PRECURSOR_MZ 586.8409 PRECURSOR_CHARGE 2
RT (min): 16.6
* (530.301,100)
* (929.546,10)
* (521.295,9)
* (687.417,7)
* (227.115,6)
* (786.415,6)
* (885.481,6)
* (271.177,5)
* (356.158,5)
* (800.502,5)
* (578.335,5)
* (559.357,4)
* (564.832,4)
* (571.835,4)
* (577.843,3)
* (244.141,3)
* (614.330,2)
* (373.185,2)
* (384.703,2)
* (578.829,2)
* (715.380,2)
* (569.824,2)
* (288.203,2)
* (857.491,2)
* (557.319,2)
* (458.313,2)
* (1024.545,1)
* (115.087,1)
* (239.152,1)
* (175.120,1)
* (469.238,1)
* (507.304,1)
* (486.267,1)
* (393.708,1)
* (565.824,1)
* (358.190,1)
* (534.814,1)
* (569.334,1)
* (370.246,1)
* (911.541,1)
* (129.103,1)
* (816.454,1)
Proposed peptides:
* SREIQTAVRL: 99%
Modified residues: none
Bond coverage: 8 of 9
Measured neutral mass: 1171.667 Da
Peak identities: 929.546 y8; 521.295 b9 2+; 687.417 y6; 227.115 b2-NH3; 786.415 b7; 885.481 b8; 271.177 y2-NH3; 356.158 b3-NH3; 800.502 y7; 578.335 precursor-NH3 2+; 559.357 y5; 577.843 precursor-H2O 2+; 244.141 b2; 614.330 b5; 373.185 b3; 384.703 b7-H2O 2+; 715.380 b6; 288.203 y2; 857.491 a8; 458.313 y4; 1024.545 b9-NH3; 469.238 b4-NH3; 486.267 b4; 393.708 b7 2+; 358.190 b6 2+; 534.814 y9-NH3 2+; 370.246 y3-NH3; 911.541 y8-H2O

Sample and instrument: Biological source: Homo sapiens. The sample: material: sperm; extract: acid-extracted protamines, gel bands of protamine 1 and 2. The sample was digested using chymotrypsin. Spectra from Orbitrap Fusion Lumos.